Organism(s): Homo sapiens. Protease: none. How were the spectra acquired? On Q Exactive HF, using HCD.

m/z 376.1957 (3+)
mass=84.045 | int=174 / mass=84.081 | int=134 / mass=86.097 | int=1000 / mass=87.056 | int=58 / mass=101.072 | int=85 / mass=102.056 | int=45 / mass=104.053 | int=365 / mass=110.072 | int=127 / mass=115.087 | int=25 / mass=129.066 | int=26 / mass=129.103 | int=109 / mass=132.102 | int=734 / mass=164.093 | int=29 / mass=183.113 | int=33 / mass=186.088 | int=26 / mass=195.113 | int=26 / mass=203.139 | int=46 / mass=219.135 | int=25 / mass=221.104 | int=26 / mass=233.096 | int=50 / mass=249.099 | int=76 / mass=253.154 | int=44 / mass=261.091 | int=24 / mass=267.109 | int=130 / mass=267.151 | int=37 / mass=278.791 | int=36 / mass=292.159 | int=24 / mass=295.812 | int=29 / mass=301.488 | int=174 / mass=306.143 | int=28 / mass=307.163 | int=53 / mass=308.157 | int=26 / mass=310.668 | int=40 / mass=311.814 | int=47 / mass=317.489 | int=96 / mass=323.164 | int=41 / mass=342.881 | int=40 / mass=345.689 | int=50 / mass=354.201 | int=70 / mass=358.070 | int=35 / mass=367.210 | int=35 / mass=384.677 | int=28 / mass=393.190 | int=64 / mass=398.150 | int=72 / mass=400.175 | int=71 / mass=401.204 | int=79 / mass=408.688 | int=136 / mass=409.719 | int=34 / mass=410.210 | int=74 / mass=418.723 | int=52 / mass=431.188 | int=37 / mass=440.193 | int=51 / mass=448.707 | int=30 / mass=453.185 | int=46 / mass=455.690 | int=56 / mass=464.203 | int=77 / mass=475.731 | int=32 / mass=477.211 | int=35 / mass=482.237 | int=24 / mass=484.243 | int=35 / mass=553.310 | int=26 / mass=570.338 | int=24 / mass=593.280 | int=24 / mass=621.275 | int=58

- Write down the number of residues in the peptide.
  Residue count: 10.

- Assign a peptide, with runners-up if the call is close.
  MEHAGKNQVL
Match probability: 95%

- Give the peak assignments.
    132.102 y1
  261.091 b2
  398.150 b3
  384.677 b7 2+
  448.707 b8 2+
  440.193 b8-NH3 2+
  233.096 a2
  129.066 int AG
  249.099 int EH-H2O
  267.109 int EH
  84.045 imm E-H2O
  84.081 imm K-NH3
  86.097 imm L/I
  87.056 imm N
  101.072 imm Q
  102.056 imm E
  104.053 imm M
  110.072 imm H